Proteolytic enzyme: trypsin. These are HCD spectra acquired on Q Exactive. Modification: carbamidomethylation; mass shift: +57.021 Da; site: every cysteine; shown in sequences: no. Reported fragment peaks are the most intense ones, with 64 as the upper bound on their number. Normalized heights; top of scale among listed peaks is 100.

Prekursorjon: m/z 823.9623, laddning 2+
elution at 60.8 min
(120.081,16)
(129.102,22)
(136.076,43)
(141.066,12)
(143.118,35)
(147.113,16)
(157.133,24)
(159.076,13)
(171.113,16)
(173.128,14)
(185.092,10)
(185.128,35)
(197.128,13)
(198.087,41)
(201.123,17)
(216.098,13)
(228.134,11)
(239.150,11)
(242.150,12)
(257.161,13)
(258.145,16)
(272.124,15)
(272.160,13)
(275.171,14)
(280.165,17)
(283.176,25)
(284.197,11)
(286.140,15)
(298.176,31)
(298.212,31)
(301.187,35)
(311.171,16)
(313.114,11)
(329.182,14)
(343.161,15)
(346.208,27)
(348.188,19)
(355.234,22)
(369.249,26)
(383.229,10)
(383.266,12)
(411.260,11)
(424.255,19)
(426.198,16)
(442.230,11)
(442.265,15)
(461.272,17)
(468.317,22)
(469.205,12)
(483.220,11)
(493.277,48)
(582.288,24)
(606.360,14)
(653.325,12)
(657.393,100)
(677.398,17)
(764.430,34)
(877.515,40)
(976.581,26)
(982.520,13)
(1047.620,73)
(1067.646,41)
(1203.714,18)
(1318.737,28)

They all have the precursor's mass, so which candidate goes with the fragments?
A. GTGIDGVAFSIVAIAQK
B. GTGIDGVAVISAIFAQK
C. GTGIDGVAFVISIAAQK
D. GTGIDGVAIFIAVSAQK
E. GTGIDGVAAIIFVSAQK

Answer: B
How many b and y ions match? 10 for A, 15 for B, 10 for C, 10 for D and 10 for E.

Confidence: secure
Marked peaks: y10 (1047.620), y4 (493.277), b3-H2O (198.087), y8 (877.515), a4 (301.187), y7 (764.430), y13 (1318.737), y3 (346.208), y9 (976.581), b7-H2O (582.288), y1-H2O (129.102), y12 (1203.714), y6 (677.398), b5-H2O (426.198), y2-NH3 (258.145), y1 (147.113), b4-H2O (311.171), imm F (120.081), int GIDG (343.161), int DGV (272.124), int GID (286.140), y5 (606.360), b4 (329.182), y2 (275.171), b3 (216.098), b2 (159.076), int TGI (272.160), y2-H2O (257.161), int VAVI (383.266), b8-H2O (653.325), b2-H2O (141.066), b6-H2O (483.220), int AVI (284.197), int GVA (228.134)